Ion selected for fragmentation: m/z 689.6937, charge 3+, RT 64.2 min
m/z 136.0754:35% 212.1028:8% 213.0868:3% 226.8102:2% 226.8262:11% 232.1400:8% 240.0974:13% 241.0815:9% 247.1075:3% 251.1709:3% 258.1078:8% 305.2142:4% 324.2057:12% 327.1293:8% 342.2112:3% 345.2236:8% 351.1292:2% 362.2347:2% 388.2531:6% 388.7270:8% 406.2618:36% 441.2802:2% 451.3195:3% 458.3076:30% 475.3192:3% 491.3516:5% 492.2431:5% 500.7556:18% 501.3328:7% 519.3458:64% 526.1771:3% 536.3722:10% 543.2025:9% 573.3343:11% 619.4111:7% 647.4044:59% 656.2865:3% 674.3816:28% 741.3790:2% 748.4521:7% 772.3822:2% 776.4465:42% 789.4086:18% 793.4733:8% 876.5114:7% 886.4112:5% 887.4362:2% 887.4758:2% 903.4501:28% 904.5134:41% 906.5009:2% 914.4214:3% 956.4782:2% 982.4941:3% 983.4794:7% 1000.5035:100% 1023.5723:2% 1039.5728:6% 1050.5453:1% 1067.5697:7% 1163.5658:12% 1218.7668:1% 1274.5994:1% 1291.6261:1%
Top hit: [TMTpro]-TLQEQYPNDTDLLGR
Confidence: secure
Modifications: a TMTpro tag on the N-terminus; Precursor error: -0.6 ppm; Matched intensity: 80%; Bond coverage: 13 of 14; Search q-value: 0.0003; Precursor neutral mass: 2066.059 Da; Stretches of unproven order: G14-R15
Interpreted peaks: 136.0754 = immonium Y, 212.1028 = internal-PN, 232.1400 = y2, 240.0974 = internal-QE-H2O, 258.1078 = internal-QE, 305.2142 = intact tag, 327.1293 = internal-PND, 345.2236 = y3, 406.2618 = b1, 441.2802 = y4-NH3, 458.3076 = y4, 491.3516 = a2, 492.2431 = y9-NH3(2+), 500.7556 = y9(2+), 501.3328 = b2-H2O, 519.3458 = b2, 543.2025 = internal-PNDTD, 573.3343 = y5, 619.4111 = a3, 647.4044 = b3, 656.2865 = internal-PNDTDL, 674.3816 = y6, 748.4521 = a4, 772.3822 = y7-NH3, 776.4465 = b4, 789.4086 = y7, 887.4758 = b5-NH3, 903.4501 = y8, 982.4941 = y9-H2O, 983.4794 = y9-NH3, 1000.5035 = y9, 1039.5728 = a6, 1050.5453 = b6-NH3, 1067.5697 = b6, 1163.5658 = y10, 1274.5994 = y11-NH3, 1291.6261 = y11

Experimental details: Peptides were produced with trypsin as the protease. MS/MS acquired on Orbitrap Fusion Lumos.